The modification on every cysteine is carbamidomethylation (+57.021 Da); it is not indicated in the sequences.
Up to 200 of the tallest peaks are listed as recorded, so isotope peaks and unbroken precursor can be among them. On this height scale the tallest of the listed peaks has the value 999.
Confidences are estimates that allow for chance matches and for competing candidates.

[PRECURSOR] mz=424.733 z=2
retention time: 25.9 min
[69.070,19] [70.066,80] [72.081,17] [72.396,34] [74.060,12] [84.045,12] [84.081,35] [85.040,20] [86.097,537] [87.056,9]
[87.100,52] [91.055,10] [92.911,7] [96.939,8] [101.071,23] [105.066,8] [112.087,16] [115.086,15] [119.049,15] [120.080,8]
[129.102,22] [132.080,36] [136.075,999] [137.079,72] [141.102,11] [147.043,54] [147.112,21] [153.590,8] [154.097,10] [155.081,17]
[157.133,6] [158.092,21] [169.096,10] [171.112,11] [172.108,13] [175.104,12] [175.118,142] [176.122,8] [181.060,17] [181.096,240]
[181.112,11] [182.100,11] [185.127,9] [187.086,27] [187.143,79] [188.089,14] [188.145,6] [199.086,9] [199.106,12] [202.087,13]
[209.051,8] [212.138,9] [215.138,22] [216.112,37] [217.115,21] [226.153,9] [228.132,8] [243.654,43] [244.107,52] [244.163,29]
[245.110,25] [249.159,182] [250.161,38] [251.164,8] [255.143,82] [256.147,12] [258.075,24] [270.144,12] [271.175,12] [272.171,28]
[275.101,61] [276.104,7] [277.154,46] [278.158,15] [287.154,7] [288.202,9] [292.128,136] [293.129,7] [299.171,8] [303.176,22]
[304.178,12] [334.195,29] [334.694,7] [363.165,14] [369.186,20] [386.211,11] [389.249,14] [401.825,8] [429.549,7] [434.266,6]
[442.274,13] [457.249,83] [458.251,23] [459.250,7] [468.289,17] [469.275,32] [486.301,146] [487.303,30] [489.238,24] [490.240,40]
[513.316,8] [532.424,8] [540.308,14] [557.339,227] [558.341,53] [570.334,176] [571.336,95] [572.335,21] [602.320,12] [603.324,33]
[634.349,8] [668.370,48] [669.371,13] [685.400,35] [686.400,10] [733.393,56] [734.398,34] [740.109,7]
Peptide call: YQAPTIR, probability 99%
Mods: none
Matched intensity: 64%
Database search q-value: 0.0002
Protein match: Bifunctional uridylyltransferase/uridylyl-removing enzyme (glnD, A0A0K2GAR8)
Protein's organism: Nitrospira moscoviensis
Precursor neutral mass: 847.451 Da
Order not fixed by the main ion series: none
What each peak is:
immonium Y: 136.08
immonium L/I: 86.10
internal-PT-H2O: 181.10
y5: 557.34
y4: 486.30
y1: 175.12
b2: 292.13
immonium P: 70.07
internal-TI-CO: 187.14
immonium Y isotope: 137.08
b2-NH3: 275.10
y5 isotope: 558.34
immonium L/I isotope: 87.10
y6-NH3: 668.37
y4^2: 243.65
y6: 685.40
y4-NH3: 469.28
y4 isotope: 487.30
y6-H2O^2: 334.20
immonium Q: 101.07
internal-TI: 215.14
y1-NH3: 158.09
y4-H2O: 468.29
immonium R-NH3: 112.09
y5-NH3: 540.31
y3: 389.25
b3: 363.17
y6-NH3 isotope: 669.37
internal-APT: 270.14
immonium Q-NH3: 84.05
y2-NH3: 271.18
immonium T: 74.06
internal-PT: 199.11
internal-AP-CO: 141.10
internal-PT-H2O isotope: 182.10
internal-PT-CO: 171.11
internal-AP: 169.10
y6 isotope: 686.40
y2: 288.20
y1 isotope: 176.12
b2-NH3 isotope: 276.10
y6-H2O^2 isotope: 334.69
b2 isotope: 293.13
internal-TI-CO isotope: 188.15
Looks chimeric with: IYLANPR, charge 2, m/z 423.74; its peaks: y2 272.17, b2 277.15, y3 386.21, y4 457.25, y5 570.33, y6 733.39

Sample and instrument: The sample under study is from Nitrospira moscoviensis. The sample: run type: fraction series; strain: M-1; genome: NZ_CP011801.1; material: cells; medium: NOB mineral salts medium with nitrite; setting: membrane bioreactor, steady state; extract: soluble protein fraction, high pH reversed-phase fractionated; fraction: high pH fraction 3. The peptides result from digestion with trypsin. Source instrument: Q Exactive.